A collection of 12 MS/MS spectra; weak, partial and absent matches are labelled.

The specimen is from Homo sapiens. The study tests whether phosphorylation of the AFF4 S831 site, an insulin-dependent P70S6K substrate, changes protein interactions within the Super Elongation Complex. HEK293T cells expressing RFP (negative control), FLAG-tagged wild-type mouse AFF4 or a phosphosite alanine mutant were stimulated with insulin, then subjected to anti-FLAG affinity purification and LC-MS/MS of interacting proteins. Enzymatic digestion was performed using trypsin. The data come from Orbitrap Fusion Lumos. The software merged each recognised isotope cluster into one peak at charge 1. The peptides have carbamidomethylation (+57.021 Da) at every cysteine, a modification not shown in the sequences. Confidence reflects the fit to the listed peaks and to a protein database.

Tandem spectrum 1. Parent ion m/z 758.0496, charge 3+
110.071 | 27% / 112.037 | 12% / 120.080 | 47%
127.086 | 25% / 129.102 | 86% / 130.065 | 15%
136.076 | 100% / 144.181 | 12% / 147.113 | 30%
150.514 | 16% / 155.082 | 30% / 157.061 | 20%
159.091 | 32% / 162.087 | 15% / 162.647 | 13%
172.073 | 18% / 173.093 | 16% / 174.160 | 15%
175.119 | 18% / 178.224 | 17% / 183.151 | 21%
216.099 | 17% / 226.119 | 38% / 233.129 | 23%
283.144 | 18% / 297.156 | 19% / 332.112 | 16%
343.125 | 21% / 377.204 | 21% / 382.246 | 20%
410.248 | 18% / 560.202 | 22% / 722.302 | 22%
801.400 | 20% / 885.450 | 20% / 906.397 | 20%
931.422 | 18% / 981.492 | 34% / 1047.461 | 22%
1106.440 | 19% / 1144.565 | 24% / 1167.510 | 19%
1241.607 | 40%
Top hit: GPAAIQKNYSPYYNTIDDLK selected as M+1
Assignment confidence: probable
Peak identities: 147.113 (y1) | 981.492 (y8) | 1144.565 (y9) | 1241.607 (y10) | 155.082 (b2) | 226.119 (b3) | 297.156 (b4) | 129.102 (y1-H2O) | 801.400 (y7-NH3) | 127.086 (a2) | 136.076 (imm. Y)

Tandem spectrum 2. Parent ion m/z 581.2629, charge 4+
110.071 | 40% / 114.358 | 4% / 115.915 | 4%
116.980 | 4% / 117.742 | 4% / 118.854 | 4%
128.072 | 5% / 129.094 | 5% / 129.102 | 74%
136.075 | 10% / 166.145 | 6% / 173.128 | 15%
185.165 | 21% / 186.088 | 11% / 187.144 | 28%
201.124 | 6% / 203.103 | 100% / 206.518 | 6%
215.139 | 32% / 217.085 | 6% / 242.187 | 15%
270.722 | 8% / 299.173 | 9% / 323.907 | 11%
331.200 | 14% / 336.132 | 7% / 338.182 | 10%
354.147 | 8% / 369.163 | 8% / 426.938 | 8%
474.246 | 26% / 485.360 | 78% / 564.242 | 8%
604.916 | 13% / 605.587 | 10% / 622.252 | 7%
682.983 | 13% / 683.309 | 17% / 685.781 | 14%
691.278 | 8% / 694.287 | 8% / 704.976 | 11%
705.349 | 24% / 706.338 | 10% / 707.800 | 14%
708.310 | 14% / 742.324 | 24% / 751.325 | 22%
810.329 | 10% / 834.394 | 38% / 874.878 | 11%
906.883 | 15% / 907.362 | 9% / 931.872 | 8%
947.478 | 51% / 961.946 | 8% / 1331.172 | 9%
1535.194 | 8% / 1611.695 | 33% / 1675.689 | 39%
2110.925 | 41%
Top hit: LSSEHYSSQSHGNSM(ox)TELKPS
Assignment confidence: probable
Peak identities: 203.103 (y2) | 331.200 (y3) | 201.124 (b2) | 707.800 (b13++) | 751.325 (b14++) | 742.324 (b14-H2O++) | 173.128 (a2) | 110.071 (imm. H) | 136.075 (imm. Y)

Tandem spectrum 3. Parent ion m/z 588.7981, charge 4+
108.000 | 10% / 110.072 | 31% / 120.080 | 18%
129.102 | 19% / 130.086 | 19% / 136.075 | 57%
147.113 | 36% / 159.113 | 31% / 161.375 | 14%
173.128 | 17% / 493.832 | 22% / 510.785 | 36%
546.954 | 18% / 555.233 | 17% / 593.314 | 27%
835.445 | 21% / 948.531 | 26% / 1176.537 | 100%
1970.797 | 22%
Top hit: QAALGIMQM(ox)VEDTLIEHAHTK
Assignment confidence: unlikely
Close rivals: QAALGIM(ox)QMVEDTLIEHAHTK (unlikely)
The fragments leave the site open.
Peak identities (first sequence): 147.113 (y1) | 593.314 (y5) | 835.445 (y7) | 948.531 (y8) | 129.102 (y1-H2O) | 130.086 (y1-NH3) | 110.072 (imm. H)

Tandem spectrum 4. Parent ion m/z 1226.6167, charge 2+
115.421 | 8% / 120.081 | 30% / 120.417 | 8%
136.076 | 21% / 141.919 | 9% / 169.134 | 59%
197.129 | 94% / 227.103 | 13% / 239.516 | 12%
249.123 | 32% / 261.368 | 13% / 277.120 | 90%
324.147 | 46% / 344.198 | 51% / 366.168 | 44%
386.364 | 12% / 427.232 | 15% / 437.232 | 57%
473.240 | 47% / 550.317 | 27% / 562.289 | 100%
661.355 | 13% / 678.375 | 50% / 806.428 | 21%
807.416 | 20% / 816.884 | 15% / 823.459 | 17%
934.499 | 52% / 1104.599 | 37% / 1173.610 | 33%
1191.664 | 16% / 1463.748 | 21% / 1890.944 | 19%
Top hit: WHLLQQQGLSGSQQGLEPVFEA
Assignment confidence: probable
Peak identities: 366.168 (y3) | 562.289 (y5) | 324.147 (b2) | 437.232 (b3) | 550.317 (b4) | 678.375 (b5) | 806.428 (b6) | 934.499 (b7) | 1104.599 (b9) | 1463.748 (b13) | 1890.944 (b17) | 661.355 (b5-NH3) | 1173.610 (b10-H2O) | 169.134 (internal-PV-CO) | 197.129 (internal-PV) | 227.103 (internal-EP) | 249.123 (internal-FE-CO) | 277.120 (internal-FE) | 344.198 (internal-PVF) | 427.232 (internal-QQGL) | 473.240 (internal-EPVF) | 120.081 (imm. F)

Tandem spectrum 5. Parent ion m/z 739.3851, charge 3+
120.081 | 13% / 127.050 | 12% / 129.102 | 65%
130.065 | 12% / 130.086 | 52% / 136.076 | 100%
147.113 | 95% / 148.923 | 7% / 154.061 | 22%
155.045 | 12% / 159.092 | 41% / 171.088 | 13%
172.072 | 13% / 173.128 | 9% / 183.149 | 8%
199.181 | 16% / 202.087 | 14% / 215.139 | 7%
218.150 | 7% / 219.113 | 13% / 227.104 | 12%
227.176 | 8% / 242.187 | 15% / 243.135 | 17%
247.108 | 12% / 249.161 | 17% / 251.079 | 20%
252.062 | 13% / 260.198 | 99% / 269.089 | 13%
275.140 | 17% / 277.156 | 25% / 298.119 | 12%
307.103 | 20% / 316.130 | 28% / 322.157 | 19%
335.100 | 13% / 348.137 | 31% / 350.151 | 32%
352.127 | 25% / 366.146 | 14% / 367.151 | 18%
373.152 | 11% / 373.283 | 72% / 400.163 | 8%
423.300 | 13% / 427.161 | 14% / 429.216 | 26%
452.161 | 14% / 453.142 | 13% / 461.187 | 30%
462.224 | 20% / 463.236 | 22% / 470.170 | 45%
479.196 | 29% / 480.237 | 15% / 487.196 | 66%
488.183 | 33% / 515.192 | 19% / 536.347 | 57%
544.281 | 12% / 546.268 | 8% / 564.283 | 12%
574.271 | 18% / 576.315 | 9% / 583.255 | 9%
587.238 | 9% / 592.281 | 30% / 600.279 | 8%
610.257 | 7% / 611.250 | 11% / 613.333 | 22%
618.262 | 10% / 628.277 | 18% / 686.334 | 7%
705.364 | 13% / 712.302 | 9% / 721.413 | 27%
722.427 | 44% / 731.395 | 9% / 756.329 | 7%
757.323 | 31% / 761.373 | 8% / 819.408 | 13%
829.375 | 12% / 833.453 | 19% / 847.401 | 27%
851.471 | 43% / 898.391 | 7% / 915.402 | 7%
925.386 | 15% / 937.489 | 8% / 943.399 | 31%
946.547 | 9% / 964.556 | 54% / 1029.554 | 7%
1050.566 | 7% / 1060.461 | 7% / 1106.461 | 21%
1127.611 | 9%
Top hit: no peptide assigned

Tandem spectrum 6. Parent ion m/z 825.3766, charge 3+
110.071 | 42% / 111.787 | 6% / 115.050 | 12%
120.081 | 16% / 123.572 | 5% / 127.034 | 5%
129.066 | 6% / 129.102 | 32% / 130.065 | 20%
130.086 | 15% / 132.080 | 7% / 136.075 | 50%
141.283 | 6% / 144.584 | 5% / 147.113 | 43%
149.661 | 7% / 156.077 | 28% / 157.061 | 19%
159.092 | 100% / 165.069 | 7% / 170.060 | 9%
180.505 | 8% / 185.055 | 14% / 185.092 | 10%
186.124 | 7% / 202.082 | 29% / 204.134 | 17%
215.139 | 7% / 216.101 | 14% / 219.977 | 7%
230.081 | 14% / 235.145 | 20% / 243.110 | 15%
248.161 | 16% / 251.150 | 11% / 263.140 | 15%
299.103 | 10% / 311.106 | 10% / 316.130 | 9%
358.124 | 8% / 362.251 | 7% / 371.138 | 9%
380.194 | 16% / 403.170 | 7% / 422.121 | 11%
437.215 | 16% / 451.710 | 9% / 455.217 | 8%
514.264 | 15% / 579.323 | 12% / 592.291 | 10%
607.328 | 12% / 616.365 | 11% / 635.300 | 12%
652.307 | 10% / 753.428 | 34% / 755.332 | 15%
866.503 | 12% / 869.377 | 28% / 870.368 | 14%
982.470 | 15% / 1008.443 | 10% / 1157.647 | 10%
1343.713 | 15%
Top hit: VYM(ox)CNTESEWYQIHENIIK selected as M+1
Assignment confidence: probable
Peak identities: 147.113 (y1) | 616.365 (y5) | 753.428 (y6) | 866.503 (y7) | 1157.647 (y9) | 579.323 (y9++) | 1343.713 (y10) | 263.140 (b2) | 129.102 (y1-H2O) | 130.086 (y1-NH3) | 235.145 (a2) | 380.194 (internal-IHE) | 422.121 (internal-M(ox)CN) | 110.071 (imm. H) | 136.075 (imm. Y) | 159.092 (imm. W)

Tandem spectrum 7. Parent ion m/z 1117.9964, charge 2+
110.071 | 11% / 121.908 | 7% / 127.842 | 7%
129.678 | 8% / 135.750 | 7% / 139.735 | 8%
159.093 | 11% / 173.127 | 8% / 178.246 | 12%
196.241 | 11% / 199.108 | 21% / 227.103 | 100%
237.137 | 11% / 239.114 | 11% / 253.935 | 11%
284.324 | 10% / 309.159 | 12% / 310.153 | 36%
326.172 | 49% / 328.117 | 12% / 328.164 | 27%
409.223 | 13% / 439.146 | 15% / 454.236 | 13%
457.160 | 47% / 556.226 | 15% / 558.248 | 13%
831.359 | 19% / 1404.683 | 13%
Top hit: DDPEVQFSWFVDDVEVHTA
Assignment confidence: probable
Peak identities: 328.164 (y3) | 328.117 (b3) | 457.160 (b4) | 556.226 (b5) | 831.359 (b7) | 310.153 (y3-H2O) | 409.223 (y4-H2O) | 439.146 (b4-H2O) | 326.172 (internal-PEV) | 454.236 (internal-PEVQ) | 110.071 (imm. H) | 159.093 (imm. W)

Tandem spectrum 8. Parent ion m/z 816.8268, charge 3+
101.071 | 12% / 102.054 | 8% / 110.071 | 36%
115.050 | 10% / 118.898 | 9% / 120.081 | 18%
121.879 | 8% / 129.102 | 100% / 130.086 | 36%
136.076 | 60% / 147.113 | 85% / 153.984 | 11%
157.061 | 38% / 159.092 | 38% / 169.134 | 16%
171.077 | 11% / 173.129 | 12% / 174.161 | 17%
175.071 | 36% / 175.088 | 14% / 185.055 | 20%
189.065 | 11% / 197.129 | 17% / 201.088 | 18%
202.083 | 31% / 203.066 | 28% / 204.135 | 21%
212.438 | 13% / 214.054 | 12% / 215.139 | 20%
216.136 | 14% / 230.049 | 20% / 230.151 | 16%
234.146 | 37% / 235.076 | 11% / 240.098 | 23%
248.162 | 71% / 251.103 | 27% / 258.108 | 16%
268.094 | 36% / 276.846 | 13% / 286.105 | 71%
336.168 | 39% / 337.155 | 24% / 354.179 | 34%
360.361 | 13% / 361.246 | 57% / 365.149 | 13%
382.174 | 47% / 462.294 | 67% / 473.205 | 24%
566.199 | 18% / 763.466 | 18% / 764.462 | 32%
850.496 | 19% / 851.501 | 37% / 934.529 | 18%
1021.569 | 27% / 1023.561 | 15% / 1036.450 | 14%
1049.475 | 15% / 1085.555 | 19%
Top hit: KLNKVISDLTPVSELPLTARPR selected as M+1
Assignment confidence: possible
Peak identities: 462.294 (y8++) | 102.054 (imm. E)

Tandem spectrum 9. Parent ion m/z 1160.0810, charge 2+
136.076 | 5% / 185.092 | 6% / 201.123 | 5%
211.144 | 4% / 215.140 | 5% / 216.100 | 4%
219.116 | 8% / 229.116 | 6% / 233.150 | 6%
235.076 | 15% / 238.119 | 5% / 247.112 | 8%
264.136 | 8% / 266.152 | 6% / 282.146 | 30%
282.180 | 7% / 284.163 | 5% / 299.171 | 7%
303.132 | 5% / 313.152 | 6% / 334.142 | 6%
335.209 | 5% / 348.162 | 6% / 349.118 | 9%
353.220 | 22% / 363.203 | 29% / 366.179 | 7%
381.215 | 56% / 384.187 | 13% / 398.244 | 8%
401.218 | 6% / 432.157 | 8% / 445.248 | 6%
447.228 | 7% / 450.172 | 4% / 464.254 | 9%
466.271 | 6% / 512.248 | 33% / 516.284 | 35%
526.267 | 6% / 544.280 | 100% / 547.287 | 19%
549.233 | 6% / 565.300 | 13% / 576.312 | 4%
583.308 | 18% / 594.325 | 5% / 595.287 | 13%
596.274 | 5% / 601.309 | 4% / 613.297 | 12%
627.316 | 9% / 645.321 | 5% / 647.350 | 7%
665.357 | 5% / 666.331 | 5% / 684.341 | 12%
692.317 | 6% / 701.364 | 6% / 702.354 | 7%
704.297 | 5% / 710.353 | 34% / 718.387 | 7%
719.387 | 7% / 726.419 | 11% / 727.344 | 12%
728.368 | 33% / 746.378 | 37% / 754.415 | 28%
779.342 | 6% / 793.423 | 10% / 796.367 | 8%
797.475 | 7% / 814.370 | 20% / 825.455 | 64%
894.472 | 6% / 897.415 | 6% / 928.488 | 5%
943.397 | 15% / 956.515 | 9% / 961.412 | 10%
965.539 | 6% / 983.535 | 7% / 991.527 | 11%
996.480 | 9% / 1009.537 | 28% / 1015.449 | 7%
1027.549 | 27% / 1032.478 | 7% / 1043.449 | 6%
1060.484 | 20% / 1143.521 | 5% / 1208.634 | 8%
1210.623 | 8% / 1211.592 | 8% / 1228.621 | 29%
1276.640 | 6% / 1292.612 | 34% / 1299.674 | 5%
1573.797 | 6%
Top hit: TTPPSVYPLAP(ox)GSAAQTNSMVTL
Assignment confidence: unlikely
Close rivals: TTPPSVYPLAPGSAAQTNSM(ox)VTL (unlikely)
The fragments leave the site open.
Peak identities (first sequence): 233.150 (y2) | 1292.612 (y13) | 1573.797 (y16) | 583.308 (b6) | 746.378 (b7) | 956.515 (b9) | 1027.549 (b10) | 215.140 (y2-H2O) | 445.248 (y4-H2O) | 185.092 (b2-H2O) | 282.146 (b3-H2O) | 565.300 (b6-H2O) | 728.368 (b7-H2O) | 1009.537 (b10-H2O) | 216.100 (internal-GSA) | 266.152 (internal-PSV-H2O) | 282.180 (internal-PLA) | 284.163 (internal-PSV) | 303.132 (internal-TNS) | 381.215 (internal-PPSV) | 447.228 (internal-PSVY) | 544.280 (internal-PPSVY) | 136.076 (imm. Y)

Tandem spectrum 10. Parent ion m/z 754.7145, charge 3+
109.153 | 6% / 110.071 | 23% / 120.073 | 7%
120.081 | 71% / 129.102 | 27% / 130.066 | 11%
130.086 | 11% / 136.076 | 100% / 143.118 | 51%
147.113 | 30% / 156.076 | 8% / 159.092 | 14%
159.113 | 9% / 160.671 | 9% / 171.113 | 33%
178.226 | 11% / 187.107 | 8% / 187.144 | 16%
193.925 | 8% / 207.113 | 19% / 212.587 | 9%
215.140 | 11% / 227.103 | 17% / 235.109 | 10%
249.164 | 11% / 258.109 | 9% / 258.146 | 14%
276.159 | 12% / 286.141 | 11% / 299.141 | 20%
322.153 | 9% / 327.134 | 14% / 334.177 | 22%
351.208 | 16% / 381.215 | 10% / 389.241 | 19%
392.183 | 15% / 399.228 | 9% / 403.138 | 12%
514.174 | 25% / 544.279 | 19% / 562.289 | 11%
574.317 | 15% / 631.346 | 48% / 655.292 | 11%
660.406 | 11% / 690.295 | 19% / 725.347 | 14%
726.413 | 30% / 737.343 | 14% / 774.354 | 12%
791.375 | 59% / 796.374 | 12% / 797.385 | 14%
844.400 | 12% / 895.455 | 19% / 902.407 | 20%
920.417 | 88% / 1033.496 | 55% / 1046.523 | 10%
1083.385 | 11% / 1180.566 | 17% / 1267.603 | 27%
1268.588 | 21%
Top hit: AVYYLDAVVSFIECGNALEK selected as M+1
Assignment confidence: confident
Peak identities: 147.113 (y1) | 276.159 (y2) | 389.241 (y3) | 574.317 (y5) | 631.346 (y6) | 791.375 (y7) | 920.417 (y8) | 1033.496 (y9) | 1180.566 (y10) | 1267.603 (y11) | 171.113 (b2) | 334.177 (b3) | 725.347 (b6) | 895.455 (b8) | 129.102 (y1-H2O) | 130.086 (y1-NH3) | 258.146 (y2-H2O) | 130.066 (y2-NH3++) | 774.354 (y7-NH3) | 902.407 (y8-H2O) | 143.118 (a2) | 159.113 (internal-VS-CO) | 187.107 (internal-VS) | 207.113 (internal-SF-CO) | 235.109 (internal-SF) | 286.141 (internal-DAV) | 299.141 (internal-YY-CO) | 327.134 (internal-YY) | 392.183 (internal-YLD) | 399.228 (internal-LDAV) | 403.138 (internal-CGNA) | 120.081 (imm. F) | 136.076 (imm. Y)

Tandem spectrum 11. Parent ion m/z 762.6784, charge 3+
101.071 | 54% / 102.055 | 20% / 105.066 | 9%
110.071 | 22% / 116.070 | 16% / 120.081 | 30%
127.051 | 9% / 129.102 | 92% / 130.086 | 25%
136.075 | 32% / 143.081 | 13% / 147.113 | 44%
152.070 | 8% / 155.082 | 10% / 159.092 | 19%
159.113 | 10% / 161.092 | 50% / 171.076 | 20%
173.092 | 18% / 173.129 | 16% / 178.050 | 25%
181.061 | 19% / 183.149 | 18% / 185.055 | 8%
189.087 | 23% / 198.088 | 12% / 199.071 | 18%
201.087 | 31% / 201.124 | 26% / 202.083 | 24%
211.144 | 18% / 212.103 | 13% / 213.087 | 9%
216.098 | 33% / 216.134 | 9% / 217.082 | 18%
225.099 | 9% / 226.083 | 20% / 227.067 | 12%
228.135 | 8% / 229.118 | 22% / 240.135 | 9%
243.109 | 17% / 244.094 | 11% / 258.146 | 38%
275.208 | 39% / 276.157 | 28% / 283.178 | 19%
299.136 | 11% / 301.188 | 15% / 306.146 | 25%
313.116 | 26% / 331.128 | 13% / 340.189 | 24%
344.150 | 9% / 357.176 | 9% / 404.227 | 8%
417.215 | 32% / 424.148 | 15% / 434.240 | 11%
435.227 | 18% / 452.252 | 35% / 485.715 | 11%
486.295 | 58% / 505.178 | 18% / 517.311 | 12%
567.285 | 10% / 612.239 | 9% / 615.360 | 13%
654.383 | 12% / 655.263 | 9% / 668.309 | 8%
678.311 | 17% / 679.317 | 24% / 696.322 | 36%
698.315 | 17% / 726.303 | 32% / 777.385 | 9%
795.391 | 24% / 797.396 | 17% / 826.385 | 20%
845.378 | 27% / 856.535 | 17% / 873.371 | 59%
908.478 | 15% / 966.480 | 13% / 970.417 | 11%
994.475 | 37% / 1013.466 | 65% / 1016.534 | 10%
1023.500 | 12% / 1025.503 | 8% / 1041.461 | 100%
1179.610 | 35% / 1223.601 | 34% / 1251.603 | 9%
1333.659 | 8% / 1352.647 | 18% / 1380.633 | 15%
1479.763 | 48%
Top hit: TASFECEVSHFN(deam)VPSM(ox)WLK
Assignment confidence: unlikely
Close rivals: TASFECEVSHFNVPSM(ox)WLK selected as M+1 (unlikely)
Either deamidation, or the instrument picked a heavier isotope.
Peak identities (first sequence): 147.113 (y1) | 777.385 (y6) | 173.092 (b2) | 129.102 (y1-H2O) | 130.086 (y1-NH3) | 155.082 (b2-H2O) | 102.055 (imm. E) | 110.071 (imm. H) | 120.081 (imm. F) | 159.092 (imm. W)

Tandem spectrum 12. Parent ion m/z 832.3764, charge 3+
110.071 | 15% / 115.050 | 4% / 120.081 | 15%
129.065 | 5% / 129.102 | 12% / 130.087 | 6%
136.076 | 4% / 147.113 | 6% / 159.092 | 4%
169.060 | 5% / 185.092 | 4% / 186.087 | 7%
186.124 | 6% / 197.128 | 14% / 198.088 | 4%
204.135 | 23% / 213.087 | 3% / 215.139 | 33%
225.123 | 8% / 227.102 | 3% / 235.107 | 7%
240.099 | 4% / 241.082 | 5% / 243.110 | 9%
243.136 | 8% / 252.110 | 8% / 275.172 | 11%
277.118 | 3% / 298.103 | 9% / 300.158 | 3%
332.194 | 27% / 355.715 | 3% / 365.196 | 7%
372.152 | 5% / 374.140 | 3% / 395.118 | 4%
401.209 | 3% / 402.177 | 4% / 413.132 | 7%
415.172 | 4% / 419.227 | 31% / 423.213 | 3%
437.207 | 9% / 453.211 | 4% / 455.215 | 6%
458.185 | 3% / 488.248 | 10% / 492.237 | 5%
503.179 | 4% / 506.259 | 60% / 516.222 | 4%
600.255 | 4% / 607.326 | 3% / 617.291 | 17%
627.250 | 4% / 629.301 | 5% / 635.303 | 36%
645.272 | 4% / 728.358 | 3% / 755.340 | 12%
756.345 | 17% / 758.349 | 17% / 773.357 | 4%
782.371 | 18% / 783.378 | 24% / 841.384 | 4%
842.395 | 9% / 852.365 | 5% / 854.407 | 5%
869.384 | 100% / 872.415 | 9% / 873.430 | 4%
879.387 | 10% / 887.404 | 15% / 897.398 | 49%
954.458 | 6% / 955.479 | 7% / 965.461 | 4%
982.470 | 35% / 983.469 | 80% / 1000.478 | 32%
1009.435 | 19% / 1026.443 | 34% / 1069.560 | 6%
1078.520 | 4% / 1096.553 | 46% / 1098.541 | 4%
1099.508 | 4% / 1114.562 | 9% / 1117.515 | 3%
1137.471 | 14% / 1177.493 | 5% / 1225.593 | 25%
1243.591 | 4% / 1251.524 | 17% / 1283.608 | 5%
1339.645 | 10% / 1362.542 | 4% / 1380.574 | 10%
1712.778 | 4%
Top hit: no confident match